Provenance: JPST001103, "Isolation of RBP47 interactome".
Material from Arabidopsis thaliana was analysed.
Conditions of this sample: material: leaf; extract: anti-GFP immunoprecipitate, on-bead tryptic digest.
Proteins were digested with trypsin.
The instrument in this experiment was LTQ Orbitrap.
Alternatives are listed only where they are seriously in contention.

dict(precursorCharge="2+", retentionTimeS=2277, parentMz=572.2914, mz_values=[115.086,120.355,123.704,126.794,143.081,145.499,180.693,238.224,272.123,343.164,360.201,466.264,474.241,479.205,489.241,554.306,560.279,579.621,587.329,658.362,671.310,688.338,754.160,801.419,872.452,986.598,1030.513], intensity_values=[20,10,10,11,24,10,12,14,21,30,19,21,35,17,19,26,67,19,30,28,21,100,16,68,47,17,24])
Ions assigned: {"y3 +ANR": 360.201, "y4 +E": 489.241, "y5 +A": 560.279, "y6 +Q": 688.338, "y7 +L": 801.419, "y8 +A": 872.452, "b2 +AA": 143.081, "b3 +E": 272.123, "b4 +A": 343.164, "y6-NH3": 671.310, "a2": 115.086}
Ranked matches:
1. AAEALQAEANR: 0.99
Modifications: none | Chemical formula: C46H78N16O18 | Monoisotopic mass: 1142.5680 Da | Intensity explained: 59% | Bonds covered: 7 of 10 | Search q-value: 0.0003 | Order not shown by the fragments: A9-R11